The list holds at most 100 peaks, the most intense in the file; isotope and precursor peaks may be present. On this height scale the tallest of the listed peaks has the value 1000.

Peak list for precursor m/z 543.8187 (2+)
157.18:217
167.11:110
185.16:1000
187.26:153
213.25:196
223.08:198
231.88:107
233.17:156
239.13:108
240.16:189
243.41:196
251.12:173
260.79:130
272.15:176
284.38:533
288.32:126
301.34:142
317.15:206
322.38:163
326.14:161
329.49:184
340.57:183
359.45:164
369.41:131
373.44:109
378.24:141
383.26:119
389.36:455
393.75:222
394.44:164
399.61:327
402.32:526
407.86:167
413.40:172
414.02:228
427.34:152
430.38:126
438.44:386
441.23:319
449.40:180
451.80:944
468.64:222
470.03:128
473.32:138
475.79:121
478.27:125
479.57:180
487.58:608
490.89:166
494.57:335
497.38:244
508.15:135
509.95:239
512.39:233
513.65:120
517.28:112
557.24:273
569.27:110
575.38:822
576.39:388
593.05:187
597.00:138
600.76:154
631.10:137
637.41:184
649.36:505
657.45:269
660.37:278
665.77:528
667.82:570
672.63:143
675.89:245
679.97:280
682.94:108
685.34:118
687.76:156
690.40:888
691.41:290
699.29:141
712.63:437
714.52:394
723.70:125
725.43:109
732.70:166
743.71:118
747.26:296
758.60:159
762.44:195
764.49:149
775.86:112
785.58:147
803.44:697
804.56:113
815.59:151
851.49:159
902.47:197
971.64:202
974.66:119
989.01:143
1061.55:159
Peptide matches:
#1 LAVLDWNKK [firm, 99%]
PTMs: none
Chemical formula: C51H83N13O13
Calculated mass: 1085.6233 Da
Mass error: -0.4 ppm
Bond coverage: 6 of 8
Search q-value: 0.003
Neutral mass: 1085.623 Da
Fragment ions: 157.18: a2+, 167.11: b2-H2O+, 185.16: b2+, 284.38: b3+, 288.32: y4++, 389.36: y3+, 402.32: y6++, 451.80: y7++, 487.58: y8++, 512.39: b5+, 575.38: y4+, 576.39: y4+ 13C, 690.40: y5+, 691.41: y5+ 13C, 803.44: y6+, 804.56: y6+ 13C, 902.47: y7+

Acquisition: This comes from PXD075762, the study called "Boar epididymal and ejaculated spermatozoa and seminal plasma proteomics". The biological material was derived from Sus scrofa domesticus. Sample conditions: strain: Pietrain; material: epididymal spermatozoa; health: mature fertile; fraction: gel band 16; extract: SDS extraction, SDS-PAGE in-gel tryptic digest. The protease used was trypsin. Fragmentation was carried out by CID, with LTQ Orbitrap Velos as the instrument. Fragment tolerance: 0.5 m/z.